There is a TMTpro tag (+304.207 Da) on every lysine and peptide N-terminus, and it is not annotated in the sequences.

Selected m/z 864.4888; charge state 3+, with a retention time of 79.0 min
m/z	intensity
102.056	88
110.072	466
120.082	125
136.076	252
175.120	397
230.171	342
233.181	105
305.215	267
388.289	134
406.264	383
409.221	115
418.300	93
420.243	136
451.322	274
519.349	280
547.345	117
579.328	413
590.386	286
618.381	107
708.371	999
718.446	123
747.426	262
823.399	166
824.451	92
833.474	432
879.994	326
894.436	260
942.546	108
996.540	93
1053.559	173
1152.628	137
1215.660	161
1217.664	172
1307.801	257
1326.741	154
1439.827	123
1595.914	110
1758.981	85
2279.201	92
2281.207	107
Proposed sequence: TIAQDYGVLKADEGISFR
Reliability: confident, 99%
Modified residues: only the fixed ones | Molecular formula: C104[13C]14H189N25[15N]4O35 | Mass error: +7.5 ppm | Intensity explained: 67% | Measured neutral mass: 2590.445 Da
Labelled peaks: y1 = 175.120 | y3 = 409.221 | y5 = 579.328 | y6 = 708.371 | y7 = 823.399 | y8 = 894.436 | y9 = 1326.741 | y10 = 1439.827 | y12 = 1595.914 | y13 = 1758.981 | y13++ = 879.994 | b1 = 406.264 | b2 = 519.349 | b3 = 590.386 | b4 = 718.446 | b5 = 833.474 | b6 = 996.540 | b7 = 1053.559 | b8 = 1152.628 | b12++ = 942.546 | imm(E) = 102.056 | imm(F) = 120.082 | imm(Y) = 136.076 | whole tag = 305.215

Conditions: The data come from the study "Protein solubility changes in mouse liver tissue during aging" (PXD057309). This one is from Mus musculus. Liver fractions run on short gels, in-gel trypsin digestion, TMT 18-plex labelling, pooled, basic pH reverse-phase offline fractionation, nano C18 acidic LC-MS/MS (90 min) in data-dependent HCD mode. Enzyme: trypsin. MS/MS on Orbitrap Exploris 480, fragmentation by HCD.